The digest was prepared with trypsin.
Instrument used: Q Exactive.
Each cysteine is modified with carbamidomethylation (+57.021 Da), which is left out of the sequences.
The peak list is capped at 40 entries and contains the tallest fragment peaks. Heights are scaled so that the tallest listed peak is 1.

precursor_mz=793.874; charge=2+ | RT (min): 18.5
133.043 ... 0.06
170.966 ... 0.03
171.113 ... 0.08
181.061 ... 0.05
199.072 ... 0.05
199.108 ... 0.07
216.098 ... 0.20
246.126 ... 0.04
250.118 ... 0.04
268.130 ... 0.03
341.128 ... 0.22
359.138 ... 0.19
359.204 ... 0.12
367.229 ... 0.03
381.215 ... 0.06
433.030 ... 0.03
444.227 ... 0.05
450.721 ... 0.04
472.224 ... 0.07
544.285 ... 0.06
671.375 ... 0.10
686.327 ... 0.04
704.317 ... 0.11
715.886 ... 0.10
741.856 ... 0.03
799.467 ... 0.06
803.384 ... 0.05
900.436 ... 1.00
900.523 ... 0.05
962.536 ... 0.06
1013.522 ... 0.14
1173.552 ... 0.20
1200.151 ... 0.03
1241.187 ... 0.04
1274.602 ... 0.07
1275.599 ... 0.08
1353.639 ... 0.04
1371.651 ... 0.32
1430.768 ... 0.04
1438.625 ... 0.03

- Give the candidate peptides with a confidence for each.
  1. SQPTCLPVCGQPSR - 0.99

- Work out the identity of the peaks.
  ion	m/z
y3	359.204
y5	544.285
y6	704.317
y7	803.384
y8	900.436
y8^2+	450.721
y9	1013.522
y10	1173.552
y11	1274.602
y12	1371.651
y12^2+	686.327
b2	216.098
y12-H2O	1353.639
b2-NH3	199.072
int(PT-CO)	171.113
int(PT)	199.108
int(PTC-H2O)	341.128
int(PTC)	359.138
int(PTCL)	472.224
immonium C(cam)	133.043
y11 iso1	1275.599

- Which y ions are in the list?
  y3, y5, y6, y7, y8, y9, y10, y11 and y12.

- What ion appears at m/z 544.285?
  At m/z 544.285: y5, corresponding to the last 5 residues (GQPSR), charge 1+.